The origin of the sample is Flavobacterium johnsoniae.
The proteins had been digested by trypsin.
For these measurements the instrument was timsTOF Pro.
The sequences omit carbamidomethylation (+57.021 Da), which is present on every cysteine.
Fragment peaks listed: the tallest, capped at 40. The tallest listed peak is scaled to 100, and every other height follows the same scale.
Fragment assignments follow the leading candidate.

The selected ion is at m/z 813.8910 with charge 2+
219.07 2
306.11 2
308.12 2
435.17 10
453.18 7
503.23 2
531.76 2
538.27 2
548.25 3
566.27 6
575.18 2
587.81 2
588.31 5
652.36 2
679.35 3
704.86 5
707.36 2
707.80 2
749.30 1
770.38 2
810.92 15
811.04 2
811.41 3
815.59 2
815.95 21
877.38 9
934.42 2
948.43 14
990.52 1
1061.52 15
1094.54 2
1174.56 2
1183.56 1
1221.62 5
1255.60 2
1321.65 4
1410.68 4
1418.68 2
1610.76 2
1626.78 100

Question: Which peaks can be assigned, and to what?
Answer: 1626.78 [prec]; 1061.52 [y9]; 948.43 [y8]; 435.17 [b4-18]; 877.38 [y7]; 453.18 [b4]; 566.27 [b5]; 704.86 [y12(2+)]; 1321.65 [y11]; 548.25 [b5-18]; 679.35 [b6]; 306.11 [b3]; 538.27 [a5]; 770.38 [y13(2+)]; 587.81 [y10(2+)]

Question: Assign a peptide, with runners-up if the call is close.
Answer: SMSFIIACENGNRK
Reliability: confident, 99%

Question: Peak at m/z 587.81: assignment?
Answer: The signal at m/z 587.81 corresponds to y10(2+), namely the last 10 residues (IIACENGNRK), charge 2+.

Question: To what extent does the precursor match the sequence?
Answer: Calculated m/z: 813.8900; error: +1.3 ppm.